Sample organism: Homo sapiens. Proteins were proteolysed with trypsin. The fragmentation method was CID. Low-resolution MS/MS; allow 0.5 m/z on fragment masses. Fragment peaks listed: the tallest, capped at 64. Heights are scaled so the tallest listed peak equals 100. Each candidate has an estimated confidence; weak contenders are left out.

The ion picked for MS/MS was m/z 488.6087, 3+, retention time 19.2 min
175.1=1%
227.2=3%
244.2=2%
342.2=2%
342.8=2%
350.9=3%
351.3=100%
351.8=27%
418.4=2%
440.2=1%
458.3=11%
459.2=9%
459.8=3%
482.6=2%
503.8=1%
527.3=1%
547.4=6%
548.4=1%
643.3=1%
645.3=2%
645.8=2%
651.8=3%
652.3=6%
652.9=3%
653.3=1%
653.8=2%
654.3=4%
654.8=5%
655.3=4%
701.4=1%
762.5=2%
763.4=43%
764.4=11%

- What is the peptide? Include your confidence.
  {"[TMTpro]-LETDSRPVSR": "99%"}

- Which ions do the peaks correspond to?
  458.3 y4; 351.3 y6++; 547.4 b2; 763.4 b4; 645.3 b9++; 342.2 y6-H2O++; 548.4 b2 iso1; 764.4 b4 iso1

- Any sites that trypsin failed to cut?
  None.